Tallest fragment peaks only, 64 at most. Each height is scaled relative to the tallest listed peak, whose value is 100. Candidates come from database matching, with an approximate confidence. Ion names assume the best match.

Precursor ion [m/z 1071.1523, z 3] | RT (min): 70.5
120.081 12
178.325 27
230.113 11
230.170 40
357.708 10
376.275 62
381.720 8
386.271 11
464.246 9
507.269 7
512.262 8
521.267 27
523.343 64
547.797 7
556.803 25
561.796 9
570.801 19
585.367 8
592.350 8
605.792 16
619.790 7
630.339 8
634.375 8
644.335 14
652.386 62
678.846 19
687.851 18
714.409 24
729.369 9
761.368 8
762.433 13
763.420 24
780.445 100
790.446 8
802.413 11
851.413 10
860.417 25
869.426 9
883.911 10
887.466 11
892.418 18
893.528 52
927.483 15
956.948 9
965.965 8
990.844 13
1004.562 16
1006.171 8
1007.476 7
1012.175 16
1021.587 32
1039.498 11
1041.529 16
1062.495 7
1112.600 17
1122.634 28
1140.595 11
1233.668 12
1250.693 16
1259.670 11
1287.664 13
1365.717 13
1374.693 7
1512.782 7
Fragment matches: 376.275: y1+ +K[TMT6plex]; 523.343: y2+ +F; 652.386: y3+ +E; 780.445: y4+ +Q; 893.528: y5+ +I; 1021.587: y6+ +Q; 1122.634: y7+ +T; 1250.693: y8+ +Q; 1365.717: y9+ +D; 1512.782: y10+ +F; 386.271: b1+ +[TMT6plex]-R; 585.367: b4+ +AGA; 714.409: b5+ +E; 357.708: b5++; 619.790: b10++; 634.375: y3-H2O+; 762.433: y4-H2O+; 763.420: y4-NH3+; 381.720: y4-H2O++; 1004.562: y6-NH3+; 1233.668: y8-NH3+; 927.483: b8-H3PO4+; 464.246: b8-H3PO4++; 1041.529: b9-H3PO4+; 521.267: b9-H3PO4++; 1140.595: b10-H3PO4+; 570.801: b10-H3PO4++; 1287.664: b11-H3PO4+; 644.335: b11-H3PO4++; 230.113: int QT; 120.081: immonium F; 230.170: whole tag
Ranked matches:
1) [TMT6plex]-RAGAEGSS[Phospho]NVFS[Phospho]M[Oxidation]FDQTQIQEFK[TMT6plex] 65%
2) [TMT6plex]-RAGAEGS[Phospho]SNVFS[Phospho]M[Oxidation]FDQTQIQEFK[TMT6plex] 30%
Source protein: Myosin regulatory light chain 11 (Myl11, P97457)
Residues: 9-31
Taxon: Mus musculus
Observed mass: 3210.435 Da

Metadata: Species sampled: Mus musculus. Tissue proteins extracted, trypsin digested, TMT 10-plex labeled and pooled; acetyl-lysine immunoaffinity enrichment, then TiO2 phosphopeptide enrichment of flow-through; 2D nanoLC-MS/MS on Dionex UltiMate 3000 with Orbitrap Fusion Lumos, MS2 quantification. Conditions of this sample: strain: C57BL/6J; material: quadriceps muscle; extract: TiO2 phosphopeptide enrichment (acetyl-lysine flow-through); sex: female; mixed groups: young, aged, aged + Corylin, pooled reference. The protease used was trypsin. Instrument | Orbitrap Fusion Lumos.